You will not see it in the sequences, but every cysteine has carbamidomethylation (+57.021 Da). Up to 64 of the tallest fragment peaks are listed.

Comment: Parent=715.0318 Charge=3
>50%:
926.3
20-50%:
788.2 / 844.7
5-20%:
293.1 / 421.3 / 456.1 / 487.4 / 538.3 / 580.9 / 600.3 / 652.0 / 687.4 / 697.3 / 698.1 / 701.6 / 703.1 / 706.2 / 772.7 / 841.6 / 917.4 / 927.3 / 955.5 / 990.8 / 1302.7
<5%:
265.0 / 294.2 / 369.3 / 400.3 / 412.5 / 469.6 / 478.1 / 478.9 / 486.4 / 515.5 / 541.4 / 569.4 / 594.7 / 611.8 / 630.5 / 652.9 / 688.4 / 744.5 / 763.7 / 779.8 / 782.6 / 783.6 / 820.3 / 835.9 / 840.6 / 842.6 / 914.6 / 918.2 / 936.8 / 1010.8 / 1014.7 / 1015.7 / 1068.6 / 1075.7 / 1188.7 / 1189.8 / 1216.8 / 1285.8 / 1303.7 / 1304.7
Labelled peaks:
y_3+ +QSR(+10)	400.3
y_4+ +S	487.4
y_5+ +I	600.3
y_6+ +S	687.4
y_7+ +G	744.5
y_8+ +P	841.6
y_8++	421.3
y_9+ +N	955.5
y_10+ +I	1068.6
y_15++	788.2
y_16++ +I	844.7
y_17++ +Y	926.3
y_18++ +E	990.8
b_2+ +YE	293.1
b_3+ +Y	456.1
b_4+ +I	569.4
b_9+	1075.7
b_9++	538.3
b_10+ +I	1188.7
b_11+ +N	1302.7
b_11++	652.0
b_14++ +PGS	772.7
y_17-H2O++ or y_17-NH3++	917.4
y_6+ iso1	688.4
y_8+ iso1	842.6
b_10+ iso1	1189.8
b_11+ iso1	1303.7
Best hit: YEYINGVHVINPGSISQSR(+10)
How sure: confident, 99%
Molecular formula: C88[13C]6H145N23[15N]4O30; Explained intensity: 69%; Protein match: Phosphoesterase (NWMN_1065, A0A0H3K885); Position in protein: 113-131; Protein's organism: Staphylococcus aureus; Order not fixed by the main ion series: N5-V9, Q17-R19

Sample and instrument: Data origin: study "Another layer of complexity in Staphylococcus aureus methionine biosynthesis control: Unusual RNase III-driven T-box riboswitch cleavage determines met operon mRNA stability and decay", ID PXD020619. The sample was sourced from Staphylococcus aureus subsp. aureus str. Newman. Sample conditions: strain: Newman; material: cells; medium: chemically defined medium without methionine; treatment: methionine addition after methionine deprivation; dose: 10 mM methionine. The digesting enzyme was trypsin. Fragment tolerance: 0.5 m/z.